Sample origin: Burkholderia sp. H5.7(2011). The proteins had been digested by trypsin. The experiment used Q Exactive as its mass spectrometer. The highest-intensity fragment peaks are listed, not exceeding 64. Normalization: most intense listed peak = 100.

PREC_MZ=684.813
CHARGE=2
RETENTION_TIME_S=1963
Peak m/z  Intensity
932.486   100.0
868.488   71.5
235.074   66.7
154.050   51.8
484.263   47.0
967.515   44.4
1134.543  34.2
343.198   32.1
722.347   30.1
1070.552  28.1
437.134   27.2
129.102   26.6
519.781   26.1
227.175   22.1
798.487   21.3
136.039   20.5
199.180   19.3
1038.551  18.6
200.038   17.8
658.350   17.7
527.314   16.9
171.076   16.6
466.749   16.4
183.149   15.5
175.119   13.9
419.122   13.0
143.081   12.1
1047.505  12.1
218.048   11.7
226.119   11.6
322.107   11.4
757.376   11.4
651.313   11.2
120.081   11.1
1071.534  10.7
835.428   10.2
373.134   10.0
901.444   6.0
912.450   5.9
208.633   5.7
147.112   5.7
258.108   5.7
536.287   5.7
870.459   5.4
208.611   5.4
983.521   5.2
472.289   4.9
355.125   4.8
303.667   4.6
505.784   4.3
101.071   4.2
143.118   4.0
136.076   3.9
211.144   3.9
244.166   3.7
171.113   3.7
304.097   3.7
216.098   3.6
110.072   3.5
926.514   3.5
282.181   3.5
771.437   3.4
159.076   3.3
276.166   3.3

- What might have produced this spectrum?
  SM(+15.99)SDPIADM(+15.99)LTR
P(correct): 99%

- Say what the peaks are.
  932.49  y8
868.49  y8-CH4SO
235.07  b2
1134.54  y10
722.35  y6
1070.55  y10-CH4SO
437.13  b4
658.35  y6-CH4SO
171.08  b2-CH4SO
466.75  y8²⁺
175.12  y1
419.12  b4-H2O
1047.51  y9
322.11  b3
651.31  y5
835.43  y7
373.13  b4-CH4SO
258.11  b3-CH4SO
536.29  y4
983.52  y9-CH4SO
472.29  y4-CH4SO
304.10  b3-H2O
282.18  PIA internal
771.44  y7-CH4SO
276.17  y2

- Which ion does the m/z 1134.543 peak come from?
  m/z 1134.543 is identified as y10, representing the last 10 residues (SDPIADMLTR), charge 1+.